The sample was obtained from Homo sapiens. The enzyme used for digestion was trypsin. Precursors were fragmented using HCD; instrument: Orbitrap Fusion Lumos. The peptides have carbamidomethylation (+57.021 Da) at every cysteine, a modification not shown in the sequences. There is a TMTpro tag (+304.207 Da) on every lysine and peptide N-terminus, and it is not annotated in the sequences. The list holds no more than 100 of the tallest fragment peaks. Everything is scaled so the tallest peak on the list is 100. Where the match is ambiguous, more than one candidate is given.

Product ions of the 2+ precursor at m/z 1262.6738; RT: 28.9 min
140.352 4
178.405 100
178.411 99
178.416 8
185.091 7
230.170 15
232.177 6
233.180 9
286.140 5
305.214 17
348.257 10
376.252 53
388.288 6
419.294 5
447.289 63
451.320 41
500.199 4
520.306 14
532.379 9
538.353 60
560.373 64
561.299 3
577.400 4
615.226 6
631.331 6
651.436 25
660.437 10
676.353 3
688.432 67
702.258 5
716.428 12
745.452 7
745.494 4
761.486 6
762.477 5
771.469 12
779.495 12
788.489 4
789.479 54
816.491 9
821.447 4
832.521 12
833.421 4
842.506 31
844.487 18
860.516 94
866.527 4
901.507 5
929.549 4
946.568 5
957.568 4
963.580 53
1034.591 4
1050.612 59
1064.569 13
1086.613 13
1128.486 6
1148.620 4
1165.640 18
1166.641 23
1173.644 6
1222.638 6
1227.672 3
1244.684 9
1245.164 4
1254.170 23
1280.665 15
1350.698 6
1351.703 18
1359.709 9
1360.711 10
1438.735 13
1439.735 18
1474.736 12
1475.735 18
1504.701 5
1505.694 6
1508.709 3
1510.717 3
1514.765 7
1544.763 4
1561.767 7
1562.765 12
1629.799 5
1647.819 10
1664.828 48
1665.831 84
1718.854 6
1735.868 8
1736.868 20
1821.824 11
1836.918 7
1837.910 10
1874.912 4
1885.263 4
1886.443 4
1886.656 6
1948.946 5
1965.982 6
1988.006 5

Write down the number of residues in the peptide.
Residue count: 19.

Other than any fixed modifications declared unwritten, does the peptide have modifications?
Nope.

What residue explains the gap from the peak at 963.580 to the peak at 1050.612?
It works out to 87.032, which fits serine (S) (residue mass 87.032).

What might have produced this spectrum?
AALQTAPESADDSPSQLSK
ID confidence: firm

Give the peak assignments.
y1 +K = 451.320; y2 +S = 538.353; y3 +L = 651.436; y4 +Q = 779.495; y5 +S = 866.527; y6 +P = 963.580; y7 +S = 1050.612; y8 +D = 1165.640; y9 +D = 1280.665; y10 +A = 1351.703; y10^2 = 676.353; y11 +S = 1438.735; y13 +PE = 1664.828; y14 +A = 1735.868; y15 +T = 1836.918; b1 +A = 376.252; b2 +A = 447.289; b3 +L = 560.373; b4 +Q = 688.432; b5 +T = 789.479; b6 +A = 860.516; b7 +P = 957.568; b8 +E = 1086.613; b9 +S = 1173.644; b10 +A = 1244.684; b11 +D = 1359.709; b12 +D = 1474.736; b13 +S = 1561.767; y4-H2O = 761.486; y8-NH3 = 1148.620; y14-NH3 = 1718.854; b5-H2O = 771.469; b6-H2O = 842.506; a1 = 348.257; a2 = 419.294; a3 = 532.379; a4 = 660.437; a6 = 832.521; precursor-NH3^2 = 1254.170; SP internal = 185.091; PESAD internal = 500.199; PESADD internal = 615.226; whole tag = 305.214; y8+i = 1166.641; b11+i = 1360.711; y11+i = 1439.735; b12+i = 1475.735; b13+i = 1562.765; y13+i = 1665.831; y15+i = 1837.910